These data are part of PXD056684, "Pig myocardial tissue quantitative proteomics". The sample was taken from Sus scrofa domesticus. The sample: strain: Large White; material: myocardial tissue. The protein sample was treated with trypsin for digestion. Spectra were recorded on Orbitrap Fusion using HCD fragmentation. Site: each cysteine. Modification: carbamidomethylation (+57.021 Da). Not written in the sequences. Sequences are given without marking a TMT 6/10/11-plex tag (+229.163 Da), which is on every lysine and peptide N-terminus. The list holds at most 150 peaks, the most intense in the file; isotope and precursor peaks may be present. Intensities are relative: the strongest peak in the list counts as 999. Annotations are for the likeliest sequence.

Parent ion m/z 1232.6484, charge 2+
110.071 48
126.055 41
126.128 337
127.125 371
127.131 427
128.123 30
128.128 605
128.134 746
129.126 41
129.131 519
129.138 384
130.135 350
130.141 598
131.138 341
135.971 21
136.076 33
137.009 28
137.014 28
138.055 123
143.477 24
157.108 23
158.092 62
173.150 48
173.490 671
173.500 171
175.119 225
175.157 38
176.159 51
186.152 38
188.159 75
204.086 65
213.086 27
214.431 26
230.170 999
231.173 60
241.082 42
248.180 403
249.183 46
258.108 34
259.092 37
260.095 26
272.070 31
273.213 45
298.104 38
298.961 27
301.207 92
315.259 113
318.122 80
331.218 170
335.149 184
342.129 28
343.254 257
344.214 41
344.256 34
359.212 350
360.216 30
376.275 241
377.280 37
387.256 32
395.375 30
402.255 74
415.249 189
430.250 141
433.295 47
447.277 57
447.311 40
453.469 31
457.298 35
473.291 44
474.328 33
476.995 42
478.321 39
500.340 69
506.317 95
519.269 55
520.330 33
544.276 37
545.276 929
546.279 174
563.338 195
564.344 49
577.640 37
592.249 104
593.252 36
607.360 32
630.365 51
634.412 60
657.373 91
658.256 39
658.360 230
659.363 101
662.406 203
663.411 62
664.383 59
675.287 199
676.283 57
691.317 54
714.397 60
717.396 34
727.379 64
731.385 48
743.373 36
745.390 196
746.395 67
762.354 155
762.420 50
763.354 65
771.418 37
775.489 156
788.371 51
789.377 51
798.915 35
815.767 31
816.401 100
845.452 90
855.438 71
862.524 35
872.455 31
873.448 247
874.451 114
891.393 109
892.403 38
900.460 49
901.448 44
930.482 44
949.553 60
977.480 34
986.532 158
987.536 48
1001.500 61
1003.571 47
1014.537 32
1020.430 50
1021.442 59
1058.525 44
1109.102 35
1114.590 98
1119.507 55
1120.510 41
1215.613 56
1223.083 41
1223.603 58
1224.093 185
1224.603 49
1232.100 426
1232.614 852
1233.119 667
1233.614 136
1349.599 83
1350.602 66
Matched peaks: reporter at 126.128, reporter at 127.125, reporter at 127.131, reporter at 128.123, reporter at 128.128, reporter at 128.134, reporter at 129.126, reporter at 129.131, reporter at 129.138, reporter at 130.135, reporter at 130.141, reporter at 131.138, Y immonium at 136.076, y1-H2O at 157.108, y1-NH3 at 158.092, y1 at 175.119, intact tag at 230.170, intact tag iso1 at 231.173, a1 at 315.259, b1 at 343.254, b1 iso1 at 344.256, a2 at 478.321, b2 at 506.317, y4 at 519.269, b3 at 563.338, b3 iso1 at 564.344, a4 at 634.412, b4 at 662.406, b4 iso1 at 663.411, b5 at 775.489, y7 at 816.401, b6 at 862.524, b7 at 949.553, y9 at 1058.525
Ranked matches:
* LYGVISSAASVEELPAECLAR	99%
Modifications: only the fixed ones; Share of listed intensity explained: 40%; Cleavages seen: 11 of 20; Residues whose order the peaks leave open: A8-E12, E13-L14, P15-E17, C18-A20